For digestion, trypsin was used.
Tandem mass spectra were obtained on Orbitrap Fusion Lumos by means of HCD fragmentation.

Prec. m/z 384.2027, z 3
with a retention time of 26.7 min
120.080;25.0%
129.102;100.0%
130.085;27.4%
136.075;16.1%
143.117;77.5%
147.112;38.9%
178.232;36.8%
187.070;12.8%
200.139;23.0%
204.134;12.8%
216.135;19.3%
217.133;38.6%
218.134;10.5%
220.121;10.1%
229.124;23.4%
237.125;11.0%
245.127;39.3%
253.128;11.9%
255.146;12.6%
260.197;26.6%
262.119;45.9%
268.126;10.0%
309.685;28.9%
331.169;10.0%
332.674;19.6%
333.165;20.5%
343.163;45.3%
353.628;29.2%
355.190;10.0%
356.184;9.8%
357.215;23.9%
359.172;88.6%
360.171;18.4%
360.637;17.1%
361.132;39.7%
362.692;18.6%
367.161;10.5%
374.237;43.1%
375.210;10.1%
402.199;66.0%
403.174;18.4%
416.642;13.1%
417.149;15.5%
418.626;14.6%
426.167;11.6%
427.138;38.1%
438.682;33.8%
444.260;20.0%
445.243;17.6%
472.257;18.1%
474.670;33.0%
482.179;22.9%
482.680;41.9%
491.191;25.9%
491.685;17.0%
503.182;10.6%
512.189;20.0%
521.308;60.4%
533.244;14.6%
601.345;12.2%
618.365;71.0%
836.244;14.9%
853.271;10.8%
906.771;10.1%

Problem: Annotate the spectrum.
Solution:
147.112: y1
260.197: y2
374.237: y3
521.308: y4
618.365: y5
309.685: y5(2+)
375.210: y6(2+)
355.190: y9(3+)
216.135: b2
402.199: b4
533.244: b5
129.102: y1-H2O
130.085: y1-NH3
357.215: y3-NH3
601.345: y5-NH3
255.146: b3-H2O
359.172: internal-PFN
472.257: internal-PFNL
120.080: F immonium

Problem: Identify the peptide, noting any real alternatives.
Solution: SKGEMPFNLK [99%]